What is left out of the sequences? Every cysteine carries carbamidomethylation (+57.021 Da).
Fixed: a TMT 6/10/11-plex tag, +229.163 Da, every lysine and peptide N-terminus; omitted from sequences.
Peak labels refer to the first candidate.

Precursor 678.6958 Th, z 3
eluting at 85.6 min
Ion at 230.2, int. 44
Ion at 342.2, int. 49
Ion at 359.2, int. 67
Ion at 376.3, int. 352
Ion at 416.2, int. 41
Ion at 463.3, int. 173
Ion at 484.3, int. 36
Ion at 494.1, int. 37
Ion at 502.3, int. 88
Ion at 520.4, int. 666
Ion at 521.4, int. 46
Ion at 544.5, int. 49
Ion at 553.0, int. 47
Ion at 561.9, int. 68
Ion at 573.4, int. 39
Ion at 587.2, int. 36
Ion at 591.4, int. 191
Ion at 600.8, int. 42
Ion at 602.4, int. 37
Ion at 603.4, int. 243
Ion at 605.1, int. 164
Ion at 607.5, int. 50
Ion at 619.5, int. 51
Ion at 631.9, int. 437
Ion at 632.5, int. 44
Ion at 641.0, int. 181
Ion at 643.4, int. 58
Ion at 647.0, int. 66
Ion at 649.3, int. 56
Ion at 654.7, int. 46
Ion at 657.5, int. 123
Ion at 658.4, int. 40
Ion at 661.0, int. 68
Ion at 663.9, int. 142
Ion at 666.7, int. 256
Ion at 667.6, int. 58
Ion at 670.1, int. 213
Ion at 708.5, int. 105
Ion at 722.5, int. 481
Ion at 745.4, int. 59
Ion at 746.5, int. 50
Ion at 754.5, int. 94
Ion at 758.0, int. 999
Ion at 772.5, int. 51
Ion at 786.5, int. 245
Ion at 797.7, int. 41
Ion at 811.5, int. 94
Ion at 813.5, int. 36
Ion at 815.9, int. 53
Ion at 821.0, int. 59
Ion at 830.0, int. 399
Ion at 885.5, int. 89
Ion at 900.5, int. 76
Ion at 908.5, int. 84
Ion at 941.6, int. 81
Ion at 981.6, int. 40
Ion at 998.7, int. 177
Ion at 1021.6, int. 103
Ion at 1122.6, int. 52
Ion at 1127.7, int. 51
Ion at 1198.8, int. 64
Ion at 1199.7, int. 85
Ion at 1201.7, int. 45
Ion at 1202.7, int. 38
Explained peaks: 376.3 (y1+); 463.3 (y2+); 520.4 (y3+); 591.4 (y4+); 754.5 (y5+); 811.5 (y6+); 745.4 (b4+); 908.5 (b5+); 1021.6 (b6+); 1122.6 (b7+); 561.9 (b7++); 641.0 (b9++); 722.5 (b10++); 758.0 (b11++); 786.5 (b12++); 830.0 (b13++); 502.3 (y3-H2O+); 573.4 (y4-H2O+); 603.4 (b8-H2O++); 631.9 (b9-H2O++); 821.0 (b13-H2O++); 521.4 (y3+ isotope)
Possible peptides:
#1 CQNIYLTTGYAGSK [0.99]
Molecular formula: C84[13C]8H146N20[15N]2O27S | Theoretical neutral mass: 2033.0658 Da | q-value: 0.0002 | Neutral mass: 2033.066 Da

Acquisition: The sample was taken from Homo sapiens. Conditions of this sample: run type: fraction series; strain: Jurkat; material: cells; health: T-cell acute lymphoblastic leukemia cell line; time: 4 hours; tmt channels: vehicle (DMSO) x3, ALV1 1 µM, ALV2 1 µM; fraction: 16. Enzymatic digestion was performed using trypsin. The instrument in this experiment was Orbitrap Fusion Lumos; ions were fragmented by CID. Fragment m/z values are accurate only to about 0.5.